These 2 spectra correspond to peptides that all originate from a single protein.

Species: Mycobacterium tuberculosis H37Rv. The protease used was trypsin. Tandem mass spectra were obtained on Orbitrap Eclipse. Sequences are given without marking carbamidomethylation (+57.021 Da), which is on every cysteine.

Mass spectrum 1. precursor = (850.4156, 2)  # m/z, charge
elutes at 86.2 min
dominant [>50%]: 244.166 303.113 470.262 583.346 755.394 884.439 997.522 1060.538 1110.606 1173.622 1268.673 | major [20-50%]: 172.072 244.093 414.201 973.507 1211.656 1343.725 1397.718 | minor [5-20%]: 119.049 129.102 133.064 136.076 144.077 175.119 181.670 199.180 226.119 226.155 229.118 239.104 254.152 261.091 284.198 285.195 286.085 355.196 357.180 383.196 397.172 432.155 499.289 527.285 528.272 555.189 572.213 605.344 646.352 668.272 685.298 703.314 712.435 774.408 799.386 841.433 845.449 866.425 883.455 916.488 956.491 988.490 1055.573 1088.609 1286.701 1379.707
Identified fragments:
129.10: y1-H2O
144.08: a2
172.07: b2
226.16: y2-H2O
229.12: int. DL
244.17: y2
261.09: int. ME
286.09: b3-NH3
303.11: b3
355.20: y3-H2O
383.20: int. GDLP
432.16: b4
470.26: y4
572.21: b6-H2O
583.35: y5
685.30: b7-H2O
703.31: b7
755.39: y7
866.43: y8-H2O
884.44: y8
997.52: y9
1110.61: y10
1211.66: y11
1268.67: y12
1379.71: y13-H2O
1397.72: y13
Peptide call: NGMEGTLIEGDLPEPK
Probability correct: 99%
Further peaks fit a co-eluting peptide: DQLGIISGAAQSEALAR, charge 2, m/z 850.45; its peaks: y1 175.12, b2 244.09, b3 357.18, b4 414.20, b5 527.29, y6 646.35, y7 774.41, y8 845.45, y9 916.49, y10 973.51, y11 1060.54, y12 1173.62, y13 1286.70, y14 1343.73

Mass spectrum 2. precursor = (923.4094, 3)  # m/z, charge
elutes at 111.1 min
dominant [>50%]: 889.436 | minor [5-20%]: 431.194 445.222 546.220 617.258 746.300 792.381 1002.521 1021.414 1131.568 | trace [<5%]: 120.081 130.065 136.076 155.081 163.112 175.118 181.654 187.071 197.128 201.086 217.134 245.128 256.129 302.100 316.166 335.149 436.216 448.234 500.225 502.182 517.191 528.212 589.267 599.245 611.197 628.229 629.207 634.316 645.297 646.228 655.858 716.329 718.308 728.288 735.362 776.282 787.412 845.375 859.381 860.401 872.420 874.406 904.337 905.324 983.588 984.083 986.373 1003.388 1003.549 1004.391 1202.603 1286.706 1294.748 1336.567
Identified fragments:
120.08: Imm-F
155.08: int. PG
175.12: y1
187.07: int. GE
197.13: int. VP
201.09: int. AE
217.13: int. PF-CO
245.13: int. PF
256.13: int. PGT
302.10: int. ADD
316.17: int. PFA
335.15: y2
431.19: int. PFAD
436.22: y7-H2O++
445.22: y7++
448.23: y3
517.19: b5
546.22: int. PFADD
617.26: int. PFADDA
628.23: b6-H2O
629.21: b6-NH3
634.32: y4
646.23: b6
735.36: y5
776.28: b7-NH3
792.38: y6
872.42: y7-NH3
874.41: y15++
889.44: y7
904.34: b8-H2O
905.32: b8-NH3
1002.52: y8
1003.39: b9-H2O
1004.39: b9-NH3
1021.41: b9
1131.57: y9
1202.60: y10
1336.57: b12
Peptide call: TDNGEEFEVPFADDAEIPGTWLCR
Probability correct: 99%

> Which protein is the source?
RNA polymerase-binding protein RbpA (rbpA, P9WHJ5).

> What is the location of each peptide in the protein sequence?
TDNGEEFEVPFADDAEIPGTWLCR (34-57), NGMEGTLIEGDLPEPK (58-73).

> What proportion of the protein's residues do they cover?
Sequence coverage is 36% (40 of 111 residues).